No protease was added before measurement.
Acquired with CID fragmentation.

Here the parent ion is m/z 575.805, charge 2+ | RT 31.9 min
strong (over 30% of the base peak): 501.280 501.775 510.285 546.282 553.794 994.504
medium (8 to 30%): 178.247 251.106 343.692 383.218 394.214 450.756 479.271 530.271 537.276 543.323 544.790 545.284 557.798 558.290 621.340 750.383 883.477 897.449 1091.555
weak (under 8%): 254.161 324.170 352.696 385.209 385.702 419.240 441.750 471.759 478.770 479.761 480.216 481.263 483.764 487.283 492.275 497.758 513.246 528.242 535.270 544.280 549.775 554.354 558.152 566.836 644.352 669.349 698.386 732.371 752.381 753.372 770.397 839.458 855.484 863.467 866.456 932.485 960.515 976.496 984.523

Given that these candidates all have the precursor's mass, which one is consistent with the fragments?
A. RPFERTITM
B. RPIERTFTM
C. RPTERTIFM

A
b and y ions that find a matching peak: 12 for A, 7 for B and 5 for C.

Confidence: 99%
What each peak is:
m/z 251.11: y2
m/z 254.16: b2
m/z 343.69: b5++
m/z 383.22: b3-H2O
m/z 385.21: b6-H2O++
m/z 385.70: b6-NH3++
m/z 394.21: b6++
m/z 441.75: b7-H2O++
m/z 450.76: b7++
m/z 492.28: b8-H2O++
m/z 497.76: y8++
m/z 501.28: b8++
m/z 513.25: b4-NH3
m/z 530.27: b4
m/z 621.34: y5
m/z 669.35: b5-NH3
m/z 732.37: y6-H2O
m/z 750.38: y6
m/z 770.40: b6-NH3
m/z 883.48: b7-NH3
m/z 897.45: y7
m/z 976.50: y8-H2O
m/z 984.52: b8-NH3
m/z 994.50: y8